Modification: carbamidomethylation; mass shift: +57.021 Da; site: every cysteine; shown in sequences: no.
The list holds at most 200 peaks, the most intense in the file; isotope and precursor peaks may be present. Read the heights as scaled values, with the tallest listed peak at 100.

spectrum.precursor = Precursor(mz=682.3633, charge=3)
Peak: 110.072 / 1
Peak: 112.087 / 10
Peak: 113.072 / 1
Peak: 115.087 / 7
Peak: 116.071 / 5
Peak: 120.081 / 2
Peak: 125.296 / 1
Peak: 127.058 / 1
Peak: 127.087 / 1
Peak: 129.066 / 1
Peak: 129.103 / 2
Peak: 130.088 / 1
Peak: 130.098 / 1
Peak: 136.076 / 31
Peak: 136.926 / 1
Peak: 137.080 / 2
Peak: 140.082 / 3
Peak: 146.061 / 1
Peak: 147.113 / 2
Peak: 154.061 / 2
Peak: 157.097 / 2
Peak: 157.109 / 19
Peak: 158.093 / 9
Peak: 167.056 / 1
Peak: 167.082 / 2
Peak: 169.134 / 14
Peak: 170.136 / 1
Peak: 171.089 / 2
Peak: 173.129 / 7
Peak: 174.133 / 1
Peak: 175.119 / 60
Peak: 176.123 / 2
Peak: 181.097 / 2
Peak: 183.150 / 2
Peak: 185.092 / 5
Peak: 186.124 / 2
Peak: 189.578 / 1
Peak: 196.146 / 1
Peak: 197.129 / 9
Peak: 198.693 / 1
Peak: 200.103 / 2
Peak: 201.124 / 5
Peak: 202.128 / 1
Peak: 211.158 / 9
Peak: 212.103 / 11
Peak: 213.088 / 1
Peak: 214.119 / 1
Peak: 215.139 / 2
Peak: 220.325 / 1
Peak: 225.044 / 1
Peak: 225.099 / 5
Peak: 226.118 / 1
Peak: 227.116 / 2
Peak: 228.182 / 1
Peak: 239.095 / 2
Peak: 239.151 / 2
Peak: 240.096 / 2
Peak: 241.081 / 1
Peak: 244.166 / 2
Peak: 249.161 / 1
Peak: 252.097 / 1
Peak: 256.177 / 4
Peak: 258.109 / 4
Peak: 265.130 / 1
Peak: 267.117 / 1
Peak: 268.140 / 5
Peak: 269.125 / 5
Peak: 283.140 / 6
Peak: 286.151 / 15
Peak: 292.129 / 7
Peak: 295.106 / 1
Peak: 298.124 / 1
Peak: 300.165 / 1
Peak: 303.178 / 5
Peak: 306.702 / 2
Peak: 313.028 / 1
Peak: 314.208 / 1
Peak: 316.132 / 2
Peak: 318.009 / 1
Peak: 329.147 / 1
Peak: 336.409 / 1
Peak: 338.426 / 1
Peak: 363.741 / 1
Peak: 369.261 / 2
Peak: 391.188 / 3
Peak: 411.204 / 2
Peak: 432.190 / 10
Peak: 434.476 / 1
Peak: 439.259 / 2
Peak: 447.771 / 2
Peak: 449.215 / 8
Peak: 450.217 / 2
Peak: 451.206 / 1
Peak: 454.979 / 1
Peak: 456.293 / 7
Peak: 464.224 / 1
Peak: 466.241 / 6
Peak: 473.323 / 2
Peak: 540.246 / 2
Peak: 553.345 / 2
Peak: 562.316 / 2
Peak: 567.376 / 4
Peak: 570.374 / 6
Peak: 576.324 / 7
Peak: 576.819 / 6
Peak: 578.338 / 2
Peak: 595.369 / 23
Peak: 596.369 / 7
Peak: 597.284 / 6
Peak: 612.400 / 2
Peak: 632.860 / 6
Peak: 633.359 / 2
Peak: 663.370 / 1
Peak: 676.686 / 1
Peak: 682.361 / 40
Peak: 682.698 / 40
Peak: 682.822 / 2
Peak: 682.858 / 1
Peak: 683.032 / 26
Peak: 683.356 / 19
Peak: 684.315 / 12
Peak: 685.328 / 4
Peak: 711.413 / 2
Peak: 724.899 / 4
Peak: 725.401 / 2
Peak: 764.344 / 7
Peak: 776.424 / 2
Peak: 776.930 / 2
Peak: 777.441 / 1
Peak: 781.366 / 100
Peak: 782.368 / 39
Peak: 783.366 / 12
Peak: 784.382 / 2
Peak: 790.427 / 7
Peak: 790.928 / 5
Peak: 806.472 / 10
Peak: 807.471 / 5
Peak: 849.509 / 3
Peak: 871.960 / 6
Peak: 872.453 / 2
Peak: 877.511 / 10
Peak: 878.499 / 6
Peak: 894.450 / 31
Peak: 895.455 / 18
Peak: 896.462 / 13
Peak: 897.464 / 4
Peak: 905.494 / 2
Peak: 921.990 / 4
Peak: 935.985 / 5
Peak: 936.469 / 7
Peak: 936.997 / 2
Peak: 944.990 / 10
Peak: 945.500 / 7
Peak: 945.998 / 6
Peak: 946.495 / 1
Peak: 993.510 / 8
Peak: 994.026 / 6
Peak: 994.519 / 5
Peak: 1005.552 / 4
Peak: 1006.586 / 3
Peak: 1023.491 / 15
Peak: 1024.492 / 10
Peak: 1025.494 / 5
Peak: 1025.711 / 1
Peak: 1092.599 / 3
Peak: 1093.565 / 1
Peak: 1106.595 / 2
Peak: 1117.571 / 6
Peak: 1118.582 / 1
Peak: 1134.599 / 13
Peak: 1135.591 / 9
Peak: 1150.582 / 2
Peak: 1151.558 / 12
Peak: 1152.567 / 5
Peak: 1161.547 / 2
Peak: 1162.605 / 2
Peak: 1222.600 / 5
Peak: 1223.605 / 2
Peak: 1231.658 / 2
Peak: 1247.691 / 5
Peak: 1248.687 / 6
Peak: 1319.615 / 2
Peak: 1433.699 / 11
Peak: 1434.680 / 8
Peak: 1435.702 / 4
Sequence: RVLSRPNAQELPSMYQR (confident)
Theoretical neutral mass: 2044.0636 Da; Source protein: Prohibitin-2 (PHB2, Q99623); Protein positions: 107-123
Assignments:
| m/z | ion |
|---|---|
| 112.087 | immonium R-17 |
| 120.081 | b2-17^2+ |
| 136.076 | immonium Y |
| 137.080 | immonium Y 13C |
| 157.097 | internal PS-28 |
| 157.109 | y1-18 |
| 158.093 | y1-17 |
| 167.082 | internal PS-18 |
| 173.129 | internal LS-28 |
| 174.133 | internal LS-28 13C |
| 175.119 | y1 |
| 176.123 | y1 13C |
| 185.092 | internal PS |
| 200.103 | internal AQ |
| 201.124 | internal LS |
| 202.128 | internal LS 13C |
| 212.103 | internal PN |
| 228.182 | a2 |
| 239.151 | b2-17 |
| 240.096 | internal QE-18 |
| 256.177 | b2 |
| 258.109 | internal QE |
| 283.140 | internal PNA |
| 286.151 | y2-17 |
| 292.129 | internal YQ |
| 298.124 | internal PSM-18 |
| 303.178 | y2 |
| 306.702 | b5^2+ |
| 316.132 | internal PSM |
| 329.147 | internal AQE |
| 369.261 | b3 |
| 391.188 | y6^2+ |
| 439.259 | b4-17 |
| 447.771 | b8^2+ |
| 449.215 | y3-17 |
| 450.217 | y3-17 13C |
| 456.293 | b4 |
| 466.241 | y3 |
| 540.246 | internal PNAQE |
| 576.324 | b10^2+ |
| 595.369 | b5-17 |
| 596.369 | b5-17 13C |
| 597.284 | y4 |
| 612.400 | b5 |
| 632.860 | b11^2+ |
| 633.359 | b11^2+ 13C |
| 676.686 | parent-17^3+ |
| 682.361 | parent^3+ |
| 682.698 | parent^3+ 13C |
| 683.032 | parent^3+ 13C2 |
| 684.315 | y5 |
| 724.899 | b13^2+ |
| 725.401 | b13^2+ 13C |
| 764.344 | y6-17 |
| 781.366 | y6 |
| 782.368 | y6 13C |
| 783.366 | y6 13C2 |
| 790.427 | b14^2+ |
| 790.928 | b14^2+ 13C |
| 806.472 | b7-17 |
| 807.471 | b7-17 13C |
| 871.960 | b15^2+ |
| 877.511 | b8-17 |
| 894.450 | y7 |
| 895.455 | y7 13C |
| 896.462 | y7 13C2 |
| 897.464 | y7 13C3 |
| 935.985 | b16^2+ |
| 936.469 | y16-17^2+ |
| 944.990 | y16^2+ |
| 945.500 | y16^2+ 13C |
| 945.998 | y16^2+ 13C2 |
| 946.495 | y16^2+ 13C3 |
| 1005.552 | b9-17 |
| 1023.491 | y8 |
| 1024.492 | y8 13C |
| 1025.494 | y8 13C2 |
| 1134.599 | b10-17 |
| 1151.558 | y9 |
| 1152.567 | y9 13C |
| 1222.600 | y10 |
| 1223.605 | y10 13C |
| 1247.691 | b11-17 |
| 1248.687 | b11-17 13C |
| 1319.615 | y11-17 |
| 1433.699 | y12 |

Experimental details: The specimen is from Homo sapiens. Conditions of this sample: strain: HEK293T; material: cells; method: Q Exactive, data-dependent MS/MS. Fragmentation technique: HCD.